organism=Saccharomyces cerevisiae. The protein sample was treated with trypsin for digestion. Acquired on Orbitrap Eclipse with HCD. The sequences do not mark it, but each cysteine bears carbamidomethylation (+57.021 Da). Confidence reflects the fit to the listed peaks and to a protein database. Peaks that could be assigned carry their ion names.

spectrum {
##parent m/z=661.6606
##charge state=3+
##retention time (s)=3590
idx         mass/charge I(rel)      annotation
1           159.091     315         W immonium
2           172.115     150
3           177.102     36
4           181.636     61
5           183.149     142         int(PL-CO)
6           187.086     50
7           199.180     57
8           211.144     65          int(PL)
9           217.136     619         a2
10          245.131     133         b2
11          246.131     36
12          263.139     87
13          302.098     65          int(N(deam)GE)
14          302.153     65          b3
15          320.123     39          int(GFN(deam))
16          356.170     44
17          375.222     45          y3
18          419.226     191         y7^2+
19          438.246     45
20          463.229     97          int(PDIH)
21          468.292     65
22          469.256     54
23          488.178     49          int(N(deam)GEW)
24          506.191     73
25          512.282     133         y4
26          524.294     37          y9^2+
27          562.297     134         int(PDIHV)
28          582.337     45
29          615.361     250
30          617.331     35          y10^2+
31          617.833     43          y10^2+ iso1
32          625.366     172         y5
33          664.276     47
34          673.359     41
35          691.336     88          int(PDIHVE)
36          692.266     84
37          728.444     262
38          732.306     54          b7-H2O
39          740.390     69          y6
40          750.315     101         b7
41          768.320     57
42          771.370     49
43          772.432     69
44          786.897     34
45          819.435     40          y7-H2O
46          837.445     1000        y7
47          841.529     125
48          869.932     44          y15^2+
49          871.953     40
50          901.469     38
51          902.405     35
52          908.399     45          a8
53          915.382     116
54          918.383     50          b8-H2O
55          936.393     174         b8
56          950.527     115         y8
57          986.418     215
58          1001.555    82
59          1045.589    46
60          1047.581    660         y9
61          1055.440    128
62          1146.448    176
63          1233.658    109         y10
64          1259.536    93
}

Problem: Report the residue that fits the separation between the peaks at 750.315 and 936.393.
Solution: The gap is 186.078, which matches tryptophan (W), residue mass 186.079.

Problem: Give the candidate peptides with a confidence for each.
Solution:
* MIGFN(deam)GEWPLPDIHVEK	95%

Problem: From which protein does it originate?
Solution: Iron transport multicopper oxidase FET5 (FET5, P43561), residues 42 to 58.

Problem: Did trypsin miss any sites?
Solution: Count: 0.